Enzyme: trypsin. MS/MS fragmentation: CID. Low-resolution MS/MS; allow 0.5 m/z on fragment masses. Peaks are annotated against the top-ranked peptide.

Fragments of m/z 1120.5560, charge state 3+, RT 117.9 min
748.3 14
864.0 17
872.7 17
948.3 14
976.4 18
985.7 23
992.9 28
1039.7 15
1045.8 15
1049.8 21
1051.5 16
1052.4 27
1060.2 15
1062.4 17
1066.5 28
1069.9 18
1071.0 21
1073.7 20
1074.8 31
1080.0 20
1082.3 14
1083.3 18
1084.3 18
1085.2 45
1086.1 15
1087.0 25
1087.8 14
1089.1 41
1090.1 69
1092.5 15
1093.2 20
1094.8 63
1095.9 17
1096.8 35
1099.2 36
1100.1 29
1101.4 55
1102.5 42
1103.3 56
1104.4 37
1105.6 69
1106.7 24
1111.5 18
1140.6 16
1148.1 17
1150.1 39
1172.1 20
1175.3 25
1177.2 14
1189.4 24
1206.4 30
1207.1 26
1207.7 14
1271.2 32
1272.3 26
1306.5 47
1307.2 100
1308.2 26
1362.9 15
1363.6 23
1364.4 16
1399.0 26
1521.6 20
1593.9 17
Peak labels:
748.3  b7
948.3  b9
985.7  y16(2+)
1074.8  y9
1092.5  y18(2+)
1150.1  y19(2+)
1271.2  y21(2+)
1306.5  y22(2+)
1363.6  y23(2+)
1399.0  y24(2+)
Likeliest peptide: TAFDEAIAELDTLSE[Carbamidomethyl]ESYKDSTLIMQLLR
Estimated confidence: 10%
Alternatives: TAFDEAIAELDTLSEE[Carbamidomethyl]SYKDSTLIMQLLR (10%); TAFDEAIAELDTLSEESYK[Carbamidomethyl]DSTLIMQLLR (10%); another sequence or form (70%)
The doubt is over which residue is modified.